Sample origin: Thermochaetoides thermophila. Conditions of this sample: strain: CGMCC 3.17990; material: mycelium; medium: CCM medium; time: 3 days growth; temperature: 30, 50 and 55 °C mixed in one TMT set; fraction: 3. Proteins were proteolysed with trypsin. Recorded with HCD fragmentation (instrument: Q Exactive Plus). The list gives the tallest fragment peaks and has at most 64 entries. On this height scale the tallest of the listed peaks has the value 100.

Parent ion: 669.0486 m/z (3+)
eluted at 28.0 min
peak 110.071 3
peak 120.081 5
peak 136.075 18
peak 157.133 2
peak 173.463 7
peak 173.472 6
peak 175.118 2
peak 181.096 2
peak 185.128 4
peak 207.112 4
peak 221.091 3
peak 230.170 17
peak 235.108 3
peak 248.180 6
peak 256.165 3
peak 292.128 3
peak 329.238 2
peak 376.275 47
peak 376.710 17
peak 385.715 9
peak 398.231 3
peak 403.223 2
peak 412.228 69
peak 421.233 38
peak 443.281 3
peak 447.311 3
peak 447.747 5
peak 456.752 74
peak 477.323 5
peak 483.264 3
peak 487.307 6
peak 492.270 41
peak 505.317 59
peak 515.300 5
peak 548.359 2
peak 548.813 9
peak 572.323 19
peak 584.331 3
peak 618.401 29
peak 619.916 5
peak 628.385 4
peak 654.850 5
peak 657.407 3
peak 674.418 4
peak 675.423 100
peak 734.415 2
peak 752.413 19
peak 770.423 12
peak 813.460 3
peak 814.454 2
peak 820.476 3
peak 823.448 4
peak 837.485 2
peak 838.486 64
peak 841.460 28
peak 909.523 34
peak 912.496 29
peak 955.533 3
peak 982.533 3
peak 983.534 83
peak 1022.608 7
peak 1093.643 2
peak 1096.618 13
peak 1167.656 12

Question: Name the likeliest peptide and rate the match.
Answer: [+229.1629]-VNEPTAAALAYGLEK[+229.1629]
Probability: 0.99
Competing matches: none in contention

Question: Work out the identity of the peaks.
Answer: {"imm. Y": 136.075, "int. AL-CO": 157.133, "int. AL": 185.128, "int. AY-CO": 207.112, "int. YG": 221.091, "whole tag": 230.170, "int. AY": 235.108, "int. AAL": 256.165, "int. AYG": 292.128, "b1+": 329.238, "y1+": 376.275, "b2+": 443.281, "y2-H2O+": 487.307, "y2+": 505.317, "b3+": 572.323, "y3+": 618.401, "y4-H2O+": 657.407, "y4+": 675.423, "b5-H2O+": 752.413, "b5+": 770.423, "a6+": 813.460, "y5-H2O+": 820.476, "b6-H2O+": 823.448, "y5+": 838.486, "b6+": 841.460, "y6+": 909.523, "b7+": 912.496, "a8+": 955.533, "b8+": 983.534, "y7+": 1022.608, "y8+": 1093.643, "b9+": 1096.618, "b10+": 1167.656}

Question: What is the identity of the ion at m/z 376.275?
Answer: m/z 376.275, ion y1+, the last residue (K), charge 1+.

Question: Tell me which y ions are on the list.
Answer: y1, y2, y3, y4, y5, y6, y7 and y8.

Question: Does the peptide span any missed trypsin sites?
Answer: No missed cleavages.

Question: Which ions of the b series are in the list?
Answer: b1, b2, b3, b5, b6, b7, b8, b9 and b10.